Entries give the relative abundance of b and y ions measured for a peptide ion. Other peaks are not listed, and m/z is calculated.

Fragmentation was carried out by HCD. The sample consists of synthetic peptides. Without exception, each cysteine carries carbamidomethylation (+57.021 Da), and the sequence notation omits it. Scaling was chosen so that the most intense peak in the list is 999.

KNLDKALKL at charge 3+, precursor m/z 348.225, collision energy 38
132.102 = 368 "y_1"
243.145 = 105 "b_2"
260.197 = 999 "y_2"
356.229 = 105 "b_3"
373.281 = 158 "y_3"
444.318 = 105 "y_4"
471.256 = 158 "b_4"
687.440 = 53 "y_6"

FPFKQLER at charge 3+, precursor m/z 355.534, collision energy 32
175.119 = 430 "y_1"
245.128 = 120 "b_2"
304.162 = 220 "y_2"
337.203 = 210 "y_5++"
410.737 = 250 "y_6++"
417.246 = 450 "y_3"
545.304 = 999 "y_4"
673.399 = 819 "y_5"
820.468 = 659 "y_6"

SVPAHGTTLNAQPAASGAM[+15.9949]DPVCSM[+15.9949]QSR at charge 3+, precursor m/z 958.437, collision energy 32
175.119 = 80 "y_1"
187.108 = 140 "b_2"
262.151 = 120 "y_2"
269.126 = 20 "y_4++"
284.160 = 20 "b_3"
390.210 = 110 "y_3"
392.657 = 20 "y_6++"
432.732 = 60 "b_9++"
489.754 = 50 "b_10++"
490.718 = 240 "y_8++"
492.257 = 80 "b_5"
525.272 = 60 "b_11++"
537.245 = 80 "y_4"
548.232 = 40 "y_9++"
549.278 = 40 "b_6"
589.302 = 60 "b_12++"
621.749 = 50 "y_10++"
624.277 = 280 "y_5"
637.828 = 30 "b_13++"
650.326 = 70 "b_7"
657.268 = 10 "y_11++"
673.347 = 30 "b_14++"
685.779 = 20 "y_12++"
708.865 = 20 "b_15++"
729.294 = 40 "y_13++"
751.373 = 90 "b_8"
752.381 = 40 "b_16++"
764.813 = 40 "y_14++"
784.308 = 440 "y_6"
848.858 = 320 "y_16++"
864.457 = 200 "b_9"
883.376 = 70 "y_7"
947.442 = 20 "b_20++"
978.500 = 210 "b_10"
980.429 = 999 "y_8"
1049.537 = 350 "b_11"
1095.456 = 270 "y_9"
1125.518 = 50 "b_23++"
1177.596 = 899 "b_12"
1313.528 = 40 "y_11"
1345.686 = 70 "b_14"
1370.550 = 140 "y_12"
1416.723 = 70 "b_15"
1457.582 = 120 "y_13"
1503.755 = 40 "b_16"
1528.619 = 40 "y_14"
1560.776 = 10 "b_17"
1599.656 = 20 "y_15"
1696.709 = 100 "y_16"
1893.876 = 10 "b_20"

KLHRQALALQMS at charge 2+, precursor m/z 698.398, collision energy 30
106.050 = 40 "y_1"
237.090 = 100 "y_2"
242.186 = 30 "b_2"
365.149 = 90 "y_3"
367.725 = 20 "b_6++"
379.245 = 20 "b_3"
424.267 = 80 "b_7++"
459.785 = 320 "b_8++"
478.233 = 20 "y_4"
516.327 = 410 "b_9++"
535.346 = 50 "b_4"
549.270 = 10 "y_5"
577.809 = 40 "y_10++"
580.357 = 999 "b_10++"
634.351 = 20 "y_11++"
645.877 = 300 "b_11++"
663.405 = 30 "b_5"
734.442 = 60 "b_6"
847.526 = 120 "b_7"
918.563 = 220 "b_8"
1017.551 = 30 "y_9"
1031.647 = 290 "b_9"
1154.610 = 50 "y_10"
1159.706 = 130 "b_10"

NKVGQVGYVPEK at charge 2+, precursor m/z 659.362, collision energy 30
147.113 = 110 "y_1"
276.155 = 60 "y_2"
342.214 = 160 "b_3"
373.208 = 999 "y_3"
399.235 = 20 "b_4"
472.277 = 120 "y_4"
527.294 = 50 "b_5"
602.340 = 120 "y_11++"
626.362 = 90 "b_6"
635.340 = 20 "y_5"
683.383 = 30 "b_7"
692.361 = 190 "y_6"
791.430 = 130 "y_7"
846.447 = 90 "b_8"
919.488 = 60 "y_8"
945.515 = 240 "b_9"
976.510 = 639 "y_9"
1075.578 = 100 "y_10"
1171.611 = 10 "b_11"

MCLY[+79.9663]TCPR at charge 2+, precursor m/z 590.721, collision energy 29
175.119 = 40 "y_1"
272.172 = 120 "y_2"
292.078 = 410 "b_2"
405.162 = 80 "b_3"
432.202 = 90 "y_3"
445.186 = 100 "y_6++"
525.201 = 519 "y_7++"
533.250 = 240 "y_4"
648.192 = 30 "b_4"
776.280 = 609 "y_5"
889.364 = 999 "y_6"
1049.394 = 190 "y_7"

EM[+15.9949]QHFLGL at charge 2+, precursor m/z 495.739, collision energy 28
132.102 = 679 "y_1"
189.123 = 999 "y_2"
271.605 = 20 "b_4++"
277.085 = 50 "b_2"
302.207 = 50 "y_3"
345.139 = 90 "b_5++"
401.681 = 30 "b_6++"
449.276 = 20 "y_4"
542.203 = 200 "b_4"
586.335 = 50 "y_5"
689.271 = 320 "b_5"
714.393 = 70 "y_6"
802.355 = 210 "b_6"
861.429 = 40 "y_7"

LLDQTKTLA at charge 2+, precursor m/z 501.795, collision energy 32
203.139 = 130 "y_2"
227.175 = 689 "b_2"
304.187 = 40 "y_3"
331.198 = 70 "y_6++"
342.202 = 220 "b_3"
388.711 = 10 "y_7++"
432.282 = 280 "y_4"
470.261 = 30 "b_4"
533.329 = 360 "y_5"
571.309 = 60 "b_5"
661.388 = 330 "y_6"
699.404 = 60 "b_6"
776.415 = 999 "y_7"
800.451 = 410 "b_7"
889.499 = 230 "y_8"
913.535 = 20 "b_8"

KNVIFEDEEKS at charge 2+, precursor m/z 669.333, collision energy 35
234.145 = 999 "y_2"
243.145 = 470 "b_2"
342.214 = 646 "b_3"
363.187 = 294 "y_3"
455.298 = 352 "b_4"
492.230 = 176 "y_4"
602.366 = 118 "b_5"
607.257 = 235 "y_5"
731.409 = 59 "b_6"
736.300 = 118 "y_6"
846.436 = 176 "b_7"
883.368 = 352 "y_7"
975.478 = 118 "b_8"
996.452 = 235 "y_8"
1095.520 = 118 "y_9"
1104.521 = 118 "b_9"
1209.563 = 118 "y_10"

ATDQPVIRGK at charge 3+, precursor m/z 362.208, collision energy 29
173.092 = 110 "b_2"
204.134 = 20 "y_2"
286.698 = 10 "y_5++"
335.224 = 300 "y_6++"
360.235 = 80 "y_3"
416.178 = 10 "b_4"
456.767 = 20 "y_8++"
473.319 = 260 "y_4"
507.291 = 10 "y_9++"
572.388 = 180 "y_5"
669.441 = 999 "y_6"
797.499 = 30 "y_7"

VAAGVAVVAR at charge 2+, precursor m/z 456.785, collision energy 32
171.113 = 539 "b_2"
175.119 = 80 "y_1"
242.150 = 60 "b_3"
246.156 = 30 "y_2"
299.171 = 190 "b_4"
307.703 = 10 "y_6++"
345.224 = 100 "y_3"
398.240 = 60 "b_5"
444.293 = 200 "y_4"
469.277 = 20 "b_6"
515.330 = 729 "y_5"
614.398 = 140 "y_6"
671.420 = 529 "y_7"
742.457 = 999 "y_8"
813.494 = 320 "y_9"

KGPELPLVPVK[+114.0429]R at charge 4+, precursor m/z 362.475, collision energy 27
175.119 = 100 "y_1"
186.124 = 20 "b_2"
205.131 = 10 "y_4+++"
238.154 = 20 "y_5+++"
283.176 = 10 "b_3"
307.193 = 689 "y_4++"
308.199 = 100 "y_7+++"
311.682 = 40 "b_6++"
356.727 = 70 "y_5++"
412.219 = 639 "b_4"
417.257 = 220 "y_2"
461.795 = 60 "y_7++"
466.284 = 20 "b_9++"
516.325 = 210 "y_3"
525.303 = 500 "b_5"
613.378 = 999 "y_4"
622.356 = 30 "b_6"
712.446 = 270 "y_5"
735.440 = 330 "b_7"
825.531 = 80 "y_6"
834.508 = 10 "b_8"

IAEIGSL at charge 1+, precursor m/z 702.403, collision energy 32
132.102 = 50 "y_1"
185.128 = 529 "b_2"
219.134 = 130 "y_2"
276.155 = 90 "y_3"
314.171 = 999 "b_3"
389.239 = 70 "y_4"
427.255 = 80 "b_4"
571.309 = 50 "b_6"
589.319 = 30 "y_6"

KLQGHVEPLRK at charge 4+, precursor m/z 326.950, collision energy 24
147.113 = 146 "y_1"
257.179 = 946 "y_4++"
282.666 = 133 "b_5++"
293.512 = 133 "y_7+++"
303.214 = 240 "y_2"
312.519 = 173 "y_8+++"
371.235 = 160 "y_6++"
386.896 = 93 "b_10+++"
392.900 = 893 "y_10+++"
396.722 = 200 "b_7++"
416.298 = 213 "y_3"
439.764 = 226 "y_7++"
445.248 = 93 "b_8++"
468.275 = 959 "y_8++"
513.351 = 999 "y_4"
532.304 = 653 "y_9++"
564.325 = 186 "b_5"
642.393 = 280 "y_5"
741.462 = 240 "y_6"